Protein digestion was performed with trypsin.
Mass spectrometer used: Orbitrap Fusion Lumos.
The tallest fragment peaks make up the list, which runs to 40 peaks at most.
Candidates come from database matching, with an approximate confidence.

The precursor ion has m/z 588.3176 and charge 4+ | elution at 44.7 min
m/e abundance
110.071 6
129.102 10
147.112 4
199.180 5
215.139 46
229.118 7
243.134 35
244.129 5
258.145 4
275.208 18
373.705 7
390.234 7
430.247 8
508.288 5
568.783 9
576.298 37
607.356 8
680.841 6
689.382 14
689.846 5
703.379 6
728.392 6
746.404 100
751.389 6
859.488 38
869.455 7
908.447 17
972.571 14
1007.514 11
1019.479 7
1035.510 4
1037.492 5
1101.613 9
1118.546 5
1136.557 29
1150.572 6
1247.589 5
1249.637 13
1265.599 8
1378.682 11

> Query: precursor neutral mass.
Computed: 2349.241 Da. Method: (m/z − 1.00728) × 4.

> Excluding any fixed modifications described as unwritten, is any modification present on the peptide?
No, nothing to report.

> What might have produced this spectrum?
* IETGVIHVGDEVELLGLGEDKK, probability 99%

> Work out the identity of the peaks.
110.07 imm H, 129.10 y1-H2O, 147.11 y1, 215.14 a2, 229.12 int(EV), 243.13 b2, 244.13 int(DK), 258.15 int(TGV), 275.21 y2, 373.71 y7²⁺, 390.23 y3, 430.25 y8²⁺, 576.30 y5, 680.84 b13-H2O²⁺, 689.38 y6, 689.85 b13²⁺, 703.38 y20³⁺, 728.39 y7-H2O, 746.40 y7, 751.39 y14²⁺, 859.49 y8, 869.46 y16²⁺, 972.57 y9, 1101.61 y10, 1150.57 b11, 1249.64 b12, 1378.68 b13

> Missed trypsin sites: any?
1: after K21.